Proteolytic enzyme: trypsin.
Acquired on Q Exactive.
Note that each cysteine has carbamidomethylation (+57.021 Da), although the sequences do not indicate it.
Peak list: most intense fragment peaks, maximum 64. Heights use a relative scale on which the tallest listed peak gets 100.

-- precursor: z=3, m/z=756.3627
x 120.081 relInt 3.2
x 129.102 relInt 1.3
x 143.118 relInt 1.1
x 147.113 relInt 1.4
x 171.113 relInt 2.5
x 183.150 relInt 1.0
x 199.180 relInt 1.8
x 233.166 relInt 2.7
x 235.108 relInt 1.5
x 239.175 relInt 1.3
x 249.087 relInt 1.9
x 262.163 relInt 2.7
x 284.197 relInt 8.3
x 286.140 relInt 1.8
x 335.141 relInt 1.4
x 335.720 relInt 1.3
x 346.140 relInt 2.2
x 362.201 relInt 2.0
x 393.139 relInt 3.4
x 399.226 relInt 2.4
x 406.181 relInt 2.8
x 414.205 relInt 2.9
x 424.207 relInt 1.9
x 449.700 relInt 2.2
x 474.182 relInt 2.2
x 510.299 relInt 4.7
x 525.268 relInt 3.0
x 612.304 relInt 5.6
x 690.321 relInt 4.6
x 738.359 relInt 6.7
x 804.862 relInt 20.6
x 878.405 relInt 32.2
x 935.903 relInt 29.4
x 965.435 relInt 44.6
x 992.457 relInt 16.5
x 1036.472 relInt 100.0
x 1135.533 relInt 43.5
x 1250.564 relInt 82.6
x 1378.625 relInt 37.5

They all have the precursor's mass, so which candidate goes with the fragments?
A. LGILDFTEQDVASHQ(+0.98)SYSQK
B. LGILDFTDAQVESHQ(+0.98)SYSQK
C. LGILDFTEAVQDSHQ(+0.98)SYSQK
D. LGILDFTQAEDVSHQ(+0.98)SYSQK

The answer is A, LGILDFTEQDVASHQ(+0.98)SYSQK.

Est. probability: 95%
Peak annotations: imm. F at 120.081, y1-18 at 129.102, a2 at 143.118, y1 at 147.113, b2 at 171.113, b3 at 284.197, int(DVA) at 286.140, y3 at 362.201, int(GILD) at 399.226, int(TEQD) at 474.182, y4 at 525.268, y5 at 612.304, y14^2+ at 804.862, y7 at 878.405, y16^2+ at 935.903, y8 at 965.435, y17^2+ at 992.457, y9 at 1036.472, y10 at 1135.533, y11 at 1250.564, y12 at 1378.625